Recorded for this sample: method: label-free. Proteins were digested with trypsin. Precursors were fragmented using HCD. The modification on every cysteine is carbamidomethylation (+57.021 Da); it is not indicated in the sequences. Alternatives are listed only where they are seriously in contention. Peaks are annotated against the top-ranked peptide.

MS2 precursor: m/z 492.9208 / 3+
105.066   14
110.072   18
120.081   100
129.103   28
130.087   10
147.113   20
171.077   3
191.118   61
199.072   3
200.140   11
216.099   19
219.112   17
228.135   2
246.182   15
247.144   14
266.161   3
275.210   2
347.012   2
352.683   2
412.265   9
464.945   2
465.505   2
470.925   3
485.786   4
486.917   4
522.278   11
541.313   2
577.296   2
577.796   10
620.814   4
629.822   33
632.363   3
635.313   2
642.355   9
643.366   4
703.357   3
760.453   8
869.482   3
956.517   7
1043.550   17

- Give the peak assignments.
  y1 +K = 147.113, y2 +K = 275.210, y3 +H = 412.265, y4 +E = 541.313, y5 +T = 642.355, y7 +NL = 869.482, y8 +S = 956.517, y9 +S = 1043.550, y9++ = 522.278, y11++ +SQ = 629.822, y12++ +F = 703.357, b2 +AF = 219.112, y1-H2O = 129.103, y1-NH3 = 130.087, y10-H2O++ = 577.296, y10-NH3++ = 577.796, y11-H2O++ = 620.814, a2 = 191.118, prec-H2O+++ = 486.917, int NL-CO = 200.140, int SQ = 216.099, int NL = 228.135, int HK = 266.161, Imm-H = 110.072, Imm-F = 120.081

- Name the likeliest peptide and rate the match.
  #1 AFSQSSNLTEHKK 0.99

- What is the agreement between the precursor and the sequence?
  Referenced to the computed m/z of 492.9196, the error is +2.5 ppm.